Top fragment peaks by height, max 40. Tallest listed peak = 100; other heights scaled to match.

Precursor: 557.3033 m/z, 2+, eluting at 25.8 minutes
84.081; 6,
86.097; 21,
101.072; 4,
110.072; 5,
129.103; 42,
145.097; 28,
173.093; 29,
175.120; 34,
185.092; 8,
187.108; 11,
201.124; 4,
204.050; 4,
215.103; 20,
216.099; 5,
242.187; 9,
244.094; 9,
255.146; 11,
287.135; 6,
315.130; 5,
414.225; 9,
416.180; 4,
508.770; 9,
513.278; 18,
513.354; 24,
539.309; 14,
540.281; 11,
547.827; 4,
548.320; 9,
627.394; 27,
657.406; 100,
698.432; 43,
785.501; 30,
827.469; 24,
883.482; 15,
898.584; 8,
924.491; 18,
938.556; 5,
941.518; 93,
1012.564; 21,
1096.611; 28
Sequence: TANEANPLKR 0.99
Modified residues: none
Formula: C46H80N16O16
Calculated monoisotopic mass: 1112.5938 Da
Mass error: -1.6 ppm
Backbone bonds with an ion: 7 of 9
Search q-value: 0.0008
From protein: Transcription initiation factor TFIID subunit 9B (TAF9B, Q9HBM6)
Location: 231-240
Protein's organism: Homo sapiens
Residues the ladder does not order: P7-K9
Interpreted peaks:
* 84.081 = Imm-K-NH3
* 86.097 = Imm-L/I
* 145.097 = a2+
* 173.093 = b2+
* 175.120 = y1+
* 216.099 = NE-CO internal
* 242.187 = LK internal
* 244.094 = NE internal
* 287.135 = b3+
* 315.130 = ANE internal
* 416.180 = b4+
* 513.354 = y4+
* 627.394 = y5+
* 698.432 = y6+
* 827.469 = y7+
* 924.491 = y8-NH3+
* 941.518 = y8+
* 1012.564 = y9+

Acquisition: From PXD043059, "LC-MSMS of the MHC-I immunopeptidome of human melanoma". Biological source: Homo sapiens. Sample conditions: extract: MHC class I immunoprecipitated peptides. The peptides under study were measured in the absence of a protease digestion step. Instrument for these spectra: orbitrap.